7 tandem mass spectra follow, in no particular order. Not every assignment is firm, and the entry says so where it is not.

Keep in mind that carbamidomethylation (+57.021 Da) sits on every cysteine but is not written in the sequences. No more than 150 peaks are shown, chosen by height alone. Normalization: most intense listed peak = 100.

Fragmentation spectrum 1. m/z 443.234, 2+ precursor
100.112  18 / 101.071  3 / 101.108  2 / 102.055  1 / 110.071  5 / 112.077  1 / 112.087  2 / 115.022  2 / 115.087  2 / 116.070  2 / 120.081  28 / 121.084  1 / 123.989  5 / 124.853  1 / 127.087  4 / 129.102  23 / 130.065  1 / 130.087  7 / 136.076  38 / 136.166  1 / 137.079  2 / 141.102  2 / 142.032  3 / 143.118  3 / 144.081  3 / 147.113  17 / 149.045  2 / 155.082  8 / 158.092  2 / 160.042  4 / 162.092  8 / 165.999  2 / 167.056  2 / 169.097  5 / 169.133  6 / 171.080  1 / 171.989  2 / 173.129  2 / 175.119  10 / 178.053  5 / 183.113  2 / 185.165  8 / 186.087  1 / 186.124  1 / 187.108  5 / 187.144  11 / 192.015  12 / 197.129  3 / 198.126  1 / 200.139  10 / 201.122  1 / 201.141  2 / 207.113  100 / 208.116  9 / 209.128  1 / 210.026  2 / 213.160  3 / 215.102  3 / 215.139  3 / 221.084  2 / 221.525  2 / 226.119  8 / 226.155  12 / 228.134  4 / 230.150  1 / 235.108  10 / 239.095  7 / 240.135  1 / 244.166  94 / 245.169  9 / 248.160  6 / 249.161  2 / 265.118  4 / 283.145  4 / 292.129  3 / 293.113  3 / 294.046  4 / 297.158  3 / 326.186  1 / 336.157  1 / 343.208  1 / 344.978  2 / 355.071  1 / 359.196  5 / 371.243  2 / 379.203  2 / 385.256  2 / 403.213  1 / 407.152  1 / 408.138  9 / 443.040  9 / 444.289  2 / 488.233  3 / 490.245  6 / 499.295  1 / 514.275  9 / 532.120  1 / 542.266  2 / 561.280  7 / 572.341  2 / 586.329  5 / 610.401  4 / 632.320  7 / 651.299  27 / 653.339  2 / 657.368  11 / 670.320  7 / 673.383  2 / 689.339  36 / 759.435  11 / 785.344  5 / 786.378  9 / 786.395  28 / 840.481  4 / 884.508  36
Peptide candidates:
* VPGAASMPR, 90%
Molecular formula: C37H64N12O11S
Calculated monoisotopic mass: 884.4538 Da
Explained intensity: 14%
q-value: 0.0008
Marked peaks: 112.087 imm(R-NH3), 158.092 y1-NH3, 169.133 a2, 175.119 y1, 197.129 b2, 226.155 a3, 403.213 y3, 490.245 y4, 561.280 y5, 632.320 y6, 689.339 y7, 786.395 y8

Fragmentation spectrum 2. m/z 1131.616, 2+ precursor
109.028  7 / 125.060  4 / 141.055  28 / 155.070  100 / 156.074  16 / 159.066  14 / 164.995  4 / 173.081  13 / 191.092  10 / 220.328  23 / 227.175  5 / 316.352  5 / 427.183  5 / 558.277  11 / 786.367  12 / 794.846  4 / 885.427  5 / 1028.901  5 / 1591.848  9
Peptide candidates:
* ILDDTLPLLAAAGIVPSENPDK, 60%
Marked peaks: 227.175 b2, 558.277 b5, 786.367 y7, 885.427 y8, 1591.848 y16

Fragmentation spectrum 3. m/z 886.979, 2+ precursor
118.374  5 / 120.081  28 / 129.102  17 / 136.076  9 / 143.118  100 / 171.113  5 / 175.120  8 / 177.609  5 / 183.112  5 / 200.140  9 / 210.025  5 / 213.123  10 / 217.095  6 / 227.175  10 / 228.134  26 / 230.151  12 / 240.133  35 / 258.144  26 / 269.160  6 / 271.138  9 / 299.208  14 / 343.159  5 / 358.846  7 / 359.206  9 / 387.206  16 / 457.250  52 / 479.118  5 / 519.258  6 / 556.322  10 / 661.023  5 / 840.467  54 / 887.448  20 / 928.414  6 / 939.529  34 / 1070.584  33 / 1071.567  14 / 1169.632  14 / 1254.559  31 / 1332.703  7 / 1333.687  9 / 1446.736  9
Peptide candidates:
* AVGVNYVMVGNIVPAGGR, 99%
Molecular formula: C78H129N23O22S
Calculated monoisotopic mass: 1771.9403 Da
Explained intensity: 57%
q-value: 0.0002
Marked peaks: 136.076 imm(Y), 143.118 a2, 171.113 b2, 175.120 y1, 200.140 a3, 228.134 b3, 271.138 GVN internal, 387.206 VMVG internal, 457.250 y5, 556.322 y6, 840.467 y9, 939.529 y10, 1070.584 y11, 1169.632 y12, 1332.703 y13, 1446.736 y14

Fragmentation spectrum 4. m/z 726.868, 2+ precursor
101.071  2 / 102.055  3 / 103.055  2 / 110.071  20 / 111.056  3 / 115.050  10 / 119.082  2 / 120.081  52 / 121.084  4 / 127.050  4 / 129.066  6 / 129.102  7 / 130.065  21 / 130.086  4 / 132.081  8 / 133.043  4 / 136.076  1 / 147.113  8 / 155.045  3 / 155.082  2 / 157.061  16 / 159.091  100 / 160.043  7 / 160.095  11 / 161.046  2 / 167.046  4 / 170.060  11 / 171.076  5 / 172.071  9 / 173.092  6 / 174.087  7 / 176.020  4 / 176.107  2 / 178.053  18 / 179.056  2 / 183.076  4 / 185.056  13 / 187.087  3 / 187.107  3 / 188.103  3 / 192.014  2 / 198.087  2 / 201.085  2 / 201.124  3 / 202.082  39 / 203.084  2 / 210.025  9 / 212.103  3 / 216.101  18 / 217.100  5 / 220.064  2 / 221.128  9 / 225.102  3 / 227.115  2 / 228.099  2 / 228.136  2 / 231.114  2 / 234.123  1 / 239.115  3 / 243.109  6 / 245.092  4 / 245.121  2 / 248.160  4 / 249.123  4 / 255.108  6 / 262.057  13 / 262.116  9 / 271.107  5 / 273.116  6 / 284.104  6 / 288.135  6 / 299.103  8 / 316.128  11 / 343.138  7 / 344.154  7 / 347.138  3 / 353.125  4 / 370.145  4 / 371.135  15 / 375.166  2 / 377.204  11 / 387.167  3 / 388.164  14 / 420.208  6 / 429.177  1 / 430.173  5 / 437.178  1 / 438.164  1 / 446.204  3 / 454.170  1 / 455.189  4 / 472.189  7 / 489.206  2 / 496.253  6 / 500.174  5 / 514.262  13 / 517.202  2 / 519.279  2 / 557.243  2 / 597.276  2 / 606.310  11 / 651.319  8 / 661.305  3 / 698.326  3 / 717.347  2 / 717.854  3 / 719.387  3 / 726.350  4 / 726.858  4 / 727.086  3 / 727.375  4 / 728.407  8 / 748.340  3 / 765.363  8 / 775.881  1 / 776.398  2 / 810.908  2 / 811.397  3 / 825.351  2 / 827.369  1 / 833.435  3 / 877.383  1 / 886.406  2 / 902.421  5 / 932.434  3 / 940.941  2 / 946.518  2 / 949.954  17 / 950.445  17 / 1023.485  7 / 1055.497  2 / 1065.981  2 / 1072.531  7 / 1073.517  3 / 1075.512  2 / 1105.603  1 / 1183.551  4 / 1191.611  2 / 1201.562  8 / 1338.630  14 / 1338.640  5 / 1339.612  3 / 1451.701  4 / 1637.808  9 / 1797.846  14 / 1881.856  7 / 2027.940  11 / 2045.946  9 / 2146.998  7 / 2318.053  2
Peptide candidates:
* FNSGTLNISVGDTK, 99%
Molecular formula: C62H101N17O23
Calculated monoisotopic mass: 1451.7256 Da
Explained intensity: 15%
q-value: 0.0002
Marked peaks: 120.081 imm(F), 121.084 imm(F) 13C, 129.102 y1-H2O, 130.086 y1-NH3, 147.113 y1, 234.123 a2, 245.092 b2-NH3, 248.160 y2, 262.116 b2, 388.164 b4-H2O, 420.208 y4, 489.206 b5-H2O, 519.279 y5, 606.310 y6, 719.387 y7, 833.435 y8, 946.518 y9, 1072.531 b11-H2O, 1073.517 b11-NH3, 1191.611 y12

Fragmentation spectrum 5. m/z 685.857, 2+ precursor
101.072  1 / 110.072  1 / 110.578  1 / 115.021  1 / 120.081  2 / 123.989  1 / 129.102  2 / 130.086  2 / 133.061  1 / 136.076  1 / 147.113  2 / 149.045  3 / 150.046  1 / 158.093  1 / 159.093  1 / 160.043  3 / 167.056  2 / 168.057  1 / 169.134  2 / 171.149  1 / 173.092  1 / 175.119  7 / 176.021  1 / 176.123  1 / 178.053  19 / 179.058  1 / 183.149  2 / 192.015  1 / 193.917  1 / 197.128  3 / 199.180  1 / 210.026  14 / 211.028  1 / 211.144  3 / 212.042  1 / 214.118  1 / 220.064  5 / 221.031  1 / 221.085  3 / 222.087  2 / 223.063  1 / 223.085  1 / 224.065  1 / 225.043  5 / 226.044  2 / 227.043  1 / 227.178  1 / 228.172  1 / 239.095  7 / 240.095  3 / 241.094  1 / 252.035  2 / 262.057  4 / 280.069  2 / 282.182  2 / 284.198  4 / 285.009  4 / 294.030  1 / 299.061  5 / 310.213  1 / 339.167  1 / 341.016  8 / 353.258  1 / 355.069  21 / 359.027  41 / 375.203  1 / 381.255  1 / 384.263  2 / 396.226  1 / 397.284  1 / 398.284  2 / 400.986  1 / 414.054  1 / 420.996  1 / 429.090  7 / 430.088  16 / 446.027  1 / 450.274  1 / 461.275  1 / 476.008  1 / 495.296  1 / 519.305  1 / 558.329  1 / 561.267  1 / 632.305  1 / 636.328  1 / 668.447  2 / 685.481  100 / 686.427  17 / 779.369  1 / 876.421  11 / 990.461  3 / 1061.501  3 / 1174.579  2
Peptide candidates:
* VPLANPFAGEAER, 90%
Molecular formula: C61H95N17O19
Calculated monoisotopic mass: 1369.6990 Da
Explained intensity: 10%
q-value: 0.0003
Marked peaks: 120.081 imm(F), 158.093 y1-NH3, 169.134 a2, 175.119 y1, 176.123 y1 13C, 197.128 b2, 310.213 b3, 353.258 a4, 375.203 y3, 381.255 b4, 495.296 b5, 561.267 y5, 632.305 y6, 636.328 y12 2+, 779.369 y7, 876.421 y8, 990.461 y9, 1061.501 y10, 1174.579 y11

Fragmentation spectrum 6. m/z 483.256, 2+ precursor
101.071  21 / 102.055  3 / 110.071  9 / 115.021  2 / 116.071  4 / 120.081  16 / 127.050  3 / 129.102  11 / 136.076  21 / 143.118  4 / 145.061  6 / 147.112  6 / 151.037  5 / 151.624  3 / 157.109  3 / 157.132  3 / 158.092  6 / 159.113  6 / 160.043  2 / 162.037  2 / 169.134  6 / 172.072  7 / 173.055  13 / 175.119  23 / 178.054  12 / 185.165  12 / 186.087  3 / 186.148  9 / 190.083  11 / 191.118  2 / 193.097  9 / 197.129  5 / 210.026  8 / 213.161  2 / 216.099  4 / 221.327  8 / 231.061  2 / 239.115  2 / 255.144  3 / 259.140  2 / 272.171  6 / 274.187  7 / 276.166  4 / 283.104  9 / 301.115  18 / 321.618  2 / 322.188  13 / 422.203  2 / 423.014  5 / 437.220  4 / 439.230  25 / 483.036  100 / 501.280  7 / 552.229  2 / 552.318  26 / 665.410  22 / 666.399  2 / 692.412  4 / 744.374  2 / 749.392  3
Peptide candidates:
* DGQLIYTR, 99%
Molecular formula: C42H68N12O14
Calculated monoisotopic mass: 964.4978 Da
Explained intensity: 33%
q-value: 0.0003
Marked peaks: 101.071 imm(Q), 136.076 imm(Y), 145.061 a2, 157.109 y1-H2O, 158.092 y1-NH3, 173.055 b2, 175.119 y1, 259.140 y2-NH3, 276.166 y2, 283.104 b3-H2O, 301.115 b3, 422.203 y3-NH3, 439.230 y3, 552.318 y4

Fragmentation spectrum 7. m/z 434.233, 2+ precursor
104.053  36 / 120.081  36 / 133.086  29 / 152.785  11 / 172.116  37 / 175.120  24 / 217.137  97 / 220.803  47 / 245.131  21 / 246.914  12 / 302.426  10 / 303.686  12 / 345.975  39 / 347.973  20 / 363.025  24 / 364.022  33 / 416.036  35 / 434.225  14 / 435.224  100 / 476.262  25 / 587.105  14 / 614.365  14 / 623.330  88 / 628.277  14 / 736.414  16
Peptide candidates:
* MLFMGLR, 95%
Molecular formula: C39H66N10O8S2
Calculated monoisotopic mass: 866.4507 Da
Explained intensity: 42%
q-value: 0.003
Marked peaks: 104.053 imm(M), 120.081 imm(F), 175.120 y1, 217.137 a2, 245.131 b2, 476.262 y4, 623.330 y5, 736.414 y6

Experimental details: The proteins had been digested by trypsin. MS used: Orbitrap Fusion. Fragment peaks have been charge-reduced to 1+ wherever their charge could be determined.